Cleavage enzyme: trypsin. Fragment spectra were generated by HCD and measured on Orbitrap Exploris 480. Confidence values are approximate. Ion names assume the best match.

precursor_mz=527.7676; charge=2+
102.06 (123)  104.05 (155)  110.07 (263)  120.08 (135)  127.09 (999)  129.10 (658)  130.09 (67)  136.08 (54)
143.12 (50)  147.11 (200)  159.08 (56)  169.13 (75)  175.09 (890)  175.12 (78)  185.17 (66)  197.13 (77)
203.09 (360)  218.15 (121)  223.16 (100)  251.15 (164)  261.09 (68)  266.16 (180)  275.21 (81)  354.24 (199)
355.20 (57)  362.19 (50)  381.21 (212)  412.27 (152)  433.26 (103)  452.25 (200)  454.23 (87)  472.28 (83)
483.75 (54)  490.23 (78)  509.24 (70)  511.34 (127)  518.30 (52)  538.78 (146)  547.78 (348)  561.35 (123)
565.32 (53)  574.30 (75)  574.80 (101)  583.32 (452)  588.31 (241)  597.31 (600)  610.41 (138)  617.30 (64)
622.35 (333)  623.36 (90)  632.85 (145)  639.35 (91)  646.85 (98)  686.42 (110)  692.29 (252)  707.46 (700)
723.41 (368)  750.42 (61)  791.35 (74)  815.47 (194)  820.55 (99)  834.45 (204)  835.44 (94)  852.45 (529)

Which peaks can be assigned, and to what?
* 102.06 = imm(E)
* 104.05 = imm(M)
* 129.10 = y1-H2O+
* 130.09 = y1-NH3+
* 136.08 = imm(Y)
* 147.11 = y1+
* 175.09 = a2+
* 203.09 = b2+
* 218.15 = y2+
* 381.21 = y3+
* 452.25 = y4+
* 723.41 = y7+
* 852.45 = y8+

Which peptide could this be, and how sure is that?
AMETGLAYAK
P(correct): 0.99

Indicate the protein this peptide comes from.
Ketol-acid reductoisomerase (NADP(+)) (ilvC, A0A4P6I1G9, Solidesulfovibrio carbinolicus), residues 160 to 169.